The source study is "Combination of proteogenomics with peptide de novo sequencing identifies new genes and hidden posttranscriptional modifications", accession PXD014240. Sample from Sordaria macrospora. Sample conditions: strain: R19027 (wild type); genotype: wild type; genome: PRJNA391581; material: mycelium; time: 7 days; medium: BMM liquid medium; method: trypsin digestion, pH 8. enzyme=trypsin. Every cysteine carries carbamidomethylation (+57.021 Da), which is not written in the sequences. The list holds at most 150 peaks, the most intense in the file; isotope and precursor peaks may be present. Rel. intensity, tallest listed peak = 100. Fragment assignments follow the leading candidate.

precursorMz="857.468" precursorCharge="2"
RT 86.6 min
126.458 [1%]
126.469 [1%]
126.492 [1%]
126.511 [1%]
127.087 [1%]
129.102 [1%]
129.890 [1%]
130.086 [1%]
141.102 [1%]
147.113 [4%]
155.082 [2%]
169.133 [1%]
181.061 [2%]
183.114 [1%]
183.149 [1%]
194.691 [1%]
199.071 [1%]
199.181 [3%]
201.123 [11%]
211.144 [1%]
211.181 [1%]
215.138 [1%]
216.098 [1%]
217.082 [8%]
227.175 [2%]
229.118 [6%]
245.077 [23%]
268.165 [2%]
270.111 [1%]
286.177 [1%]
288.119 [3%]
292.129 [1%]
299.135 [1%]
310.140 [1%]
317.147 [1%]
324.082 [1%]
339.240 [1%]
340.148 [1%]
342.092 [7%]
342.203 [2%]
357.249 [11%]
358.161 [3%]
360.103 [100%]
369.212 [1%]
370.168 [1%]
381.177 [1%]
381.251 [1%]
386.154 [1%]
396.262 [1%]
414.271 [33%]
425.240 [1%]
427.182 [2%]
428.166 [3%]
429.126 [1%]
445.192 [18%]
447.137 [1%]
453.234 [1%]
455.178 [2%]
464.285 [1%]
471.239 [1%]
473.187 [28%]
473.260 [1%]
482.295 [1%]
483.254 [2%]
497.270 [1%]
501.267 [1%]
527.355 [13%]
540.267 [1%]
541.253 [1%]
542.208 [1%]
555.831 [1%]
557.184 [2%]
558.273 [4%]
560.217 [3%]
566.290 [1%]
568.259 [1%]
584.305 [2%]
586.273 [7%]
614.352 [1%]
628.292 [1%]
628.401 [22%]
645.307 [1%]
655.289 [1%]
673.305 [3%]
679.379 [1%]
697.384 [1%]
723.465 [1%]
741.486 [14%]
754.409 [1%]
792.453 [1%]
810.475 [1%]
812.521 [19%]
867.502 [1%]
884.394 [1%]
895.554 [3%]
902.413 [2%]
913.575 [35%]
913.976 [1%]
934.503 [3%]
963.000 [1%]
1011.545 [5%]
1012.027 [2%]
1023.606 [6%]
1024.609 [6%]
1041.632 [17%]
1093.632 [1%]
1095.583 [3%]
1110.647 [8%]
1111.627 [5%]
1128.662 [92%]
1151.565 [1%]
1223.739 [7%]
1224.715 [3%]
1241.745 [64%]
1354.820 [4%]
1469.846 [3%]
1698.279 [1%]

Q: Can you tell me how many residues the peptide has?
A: The peptide has 16 residues.

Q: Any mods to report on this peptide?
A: Negative.

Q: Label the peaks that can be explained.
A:
- 147.11: y1 +K
- 357.25: y3 +PL
- 414.27: y4 +G
- 527.36: y5 +L
- 628.40: y6 +T
- 741.49: y7 +L
- 812.52: y8 +A
- 913.58: y9 +T
- 1041.63: y10 +Q
- 1128.66: y11 +S
- 1241.75: y12 +L
- 1354.82: y13 +I
- 1469.85: y14 +D
- 245.08: b2 +DE
- 360.10: b3 +D
- 473.19: b4 +I
- 586.27: b5 +L
- 673.31: b6 +S
- 902.41: b8 +QT
- 129.10: y1-H2O
- 130.09: y1-NH3
- 339.24: y3-H2O
- 396.26: y4-H2O
- 895.55: y9-H2O
- 1110.65: y11-H2O
- 1111.63: y11-NH3
- 555.83: y11-H2O^2
- 1223.74: y12-H2O
- 1224.72: y12-NH3
- 342.09: b3-H2O
- 455.18: b4-H2O
- 568.26: b5-H2O
- 655.29: b6-H2O
- 884.39: b8-H2O
- 217.08: a2
- 445.19: a4
- 558.27: a5
- 645.31: a6
- 127.09: GP-CO internal
- 155.08: GP internal
- 183.11: LS-H2O internal
- 183.15: PL-CO internal
- 199.18: IL-CO internal
- 201.12: LS internal
- 211.14: PL internal
- 215.14: LT internal
- 216.10: SQ internal
- 227.18: IL internal
- 229.12: DI internal
- 268.17: LGP internal
- 286.18: TAL internal
- 299.14: SQT-H2O internal
- 317.15: SQT internal
- 340.15: EDI-H2O internal
- 342.20: DIL internal
- 358.16: EDI internal
- 369.21: TLGP internal
- 381.25: LGPL internal

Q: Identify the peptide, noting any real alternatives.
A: DEDILSQTALTLGPLK
Estimated confidence: 0.99

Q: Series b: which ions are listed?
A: b2, b3, b4, b5, b6 and b8.

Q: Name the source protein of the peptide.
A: Ubiquitin carboxyl-terminal hydrolase (SMACR_00977, A0A8S8ZP99), residues 217 to 232.

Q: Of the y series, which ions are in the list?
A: y1, y3, y4, y5, y6, y7, y8, y9, y10, y11, y12, y13 and y14.